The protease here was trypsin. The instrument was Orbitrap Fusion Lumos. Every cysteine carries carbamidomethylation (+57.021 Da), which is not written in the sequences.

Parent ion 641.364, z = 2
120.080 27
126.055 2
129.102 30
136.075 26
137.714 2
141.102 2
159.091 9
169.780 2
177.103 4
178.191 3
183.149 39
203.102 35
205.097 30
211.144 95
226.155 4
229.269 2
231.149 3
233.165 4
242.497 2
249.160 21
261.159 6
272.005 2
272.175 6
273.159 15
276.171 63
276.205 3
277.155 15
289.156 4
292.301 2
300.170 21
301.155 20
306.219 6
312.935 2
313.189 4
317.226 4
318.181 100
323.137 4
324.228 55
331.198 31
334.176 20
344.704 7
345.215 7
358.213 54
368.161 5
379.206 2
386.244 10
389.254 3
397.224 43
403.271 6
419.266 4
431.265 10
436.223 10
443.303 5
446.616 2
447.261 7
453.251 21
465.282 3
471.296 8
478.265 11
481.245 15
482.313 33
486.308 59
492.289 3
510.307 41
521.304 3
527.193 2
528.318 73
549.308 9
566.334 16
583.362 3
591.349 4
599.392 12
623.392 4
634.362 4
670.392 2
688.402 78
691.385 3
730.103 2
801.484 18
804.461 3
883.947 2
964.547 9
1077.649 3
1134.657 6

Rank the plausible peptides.
FGLYLPLFKPS, 99%

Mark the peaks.
318.181 b3, 688.402 y6, 486.308 int PLFK, 324.228 int LPL, 358.213 int PLF, 203.102 y2, 331.198 y3, 205.097 b2, 120.080 immonium F, 136.075 immonium Y, 453.251 a4, 300.170 b3-18, 334.176 int GLY, 801.484 y7, 481.245 b4, 478.265 y4, 964.547 y8, 471.296 int LPLF, 447.261 int GLYL, 344.704 y6(2+), 1134.657 y10, 313.189 y3-18, 177.103 a2, 591.349 y5, 389.254 int LFK, 691.385 b6, 804.461 b7, 583.362 int PLFKP, 670.392 y6-18